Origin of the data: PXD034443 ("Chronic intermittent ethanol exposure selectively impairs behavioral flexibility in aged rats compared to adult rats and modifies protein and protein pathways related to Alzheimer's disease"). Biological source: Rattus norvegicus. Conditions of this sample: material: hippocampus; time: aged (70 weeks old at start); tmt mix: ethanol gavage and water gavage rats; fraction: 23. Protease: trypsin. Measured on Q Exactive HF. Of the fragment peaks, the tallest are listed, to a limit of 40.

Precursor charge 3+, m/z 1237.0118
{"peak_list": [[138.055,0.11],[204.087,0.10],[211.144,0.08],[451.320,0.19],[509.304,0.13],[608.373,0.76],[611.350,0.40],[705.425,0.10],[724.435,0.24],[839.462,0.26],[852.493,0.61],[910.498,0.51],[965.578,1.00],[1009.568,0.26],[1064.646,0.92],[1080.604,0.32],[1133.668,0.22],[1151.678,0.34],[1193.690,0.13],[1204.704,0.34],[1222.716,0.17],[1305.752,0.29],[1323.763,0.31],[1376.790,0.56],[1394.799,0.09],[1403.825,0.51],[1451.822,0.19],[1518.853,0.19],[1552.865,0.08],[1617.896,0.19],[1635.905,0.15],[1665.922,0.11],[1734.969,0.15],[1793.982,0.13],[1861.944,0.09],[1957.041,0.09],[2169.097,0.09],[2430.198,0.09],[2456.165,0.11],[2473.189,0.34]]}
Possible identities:
1. (+304.21)-GFVPFLVSATAGTTVYGAFDPLLAVADIC(+57.02)K(+304.21): 99%
Calculated mass: 3708.0134 Da | Error: +0.0 ppm | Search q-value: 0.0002 | Order not shown by the fragments: G1-F2, T14-V15, G17-A18, P21-L22
Identified fragments: int(PL) 211.144, y1 451.320, b2 509.304, b3 608.373, y2 611.350, b4 705.425, y3 724.435, y4 839.462, b5 852.493, y5 910.498, b6 965.578, y6 1009.568, b7 1064.646, y7 1080.604, b8-H2O 1133.668, b8 1151.678, y8 1193.690, b9-H2O 1204.704, b9 1222.716, b10-H2O 1305.752, b10 1323.763, b11-H2O 1376.790, b11 1394.799, y10 1403.825, b12 1451.822, y11 1518.853, b13 1552.865, b14-H2O 1635.905, y12 1665.922, b15-H2O 1734.969, y14 1793.982, y15 1957.041